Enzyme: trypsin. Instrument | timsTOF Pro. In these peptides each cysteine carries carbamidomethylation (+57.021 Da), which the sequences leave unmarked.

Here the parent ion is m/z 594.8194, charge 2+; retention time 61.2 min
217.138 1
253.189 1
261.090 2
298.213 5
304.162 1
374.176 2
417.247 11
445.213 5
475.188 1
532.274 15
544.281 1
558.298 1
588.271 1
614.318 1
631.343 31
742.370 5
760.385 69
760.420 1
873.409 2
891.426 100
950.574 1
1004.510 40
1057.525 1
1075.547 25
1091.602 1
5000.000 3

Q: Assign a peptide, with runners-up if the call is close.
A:
- IAIMEVDLER: 0.99

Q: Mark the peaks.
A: 261.090 -> int(ME) | 298.213 -> b3 | 304.162 -> y2 | 374.176 -> int(IME) | 417.247 -> y3 | 445.213 -> int(AIME) | 475.188 -> int(MEVD) | 532.274 -> y4 | 558.298 -> b5 | 614.318 -> y5-NH3 | 631.343 -> y5 | 742.370 -> y6-H2O | 760.385 -> y6 | 873.409 -> y7-H2O | 891.426 -> y7 | 1004.510 -> y8 | 1075.547 -> y9

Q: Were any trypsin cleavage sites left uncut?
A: None were missed.

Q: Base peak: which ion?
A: The ion y7 gives the peak at m/z 891.426; it corresponds to the last 7 residues (MEVDLER), charge 1+.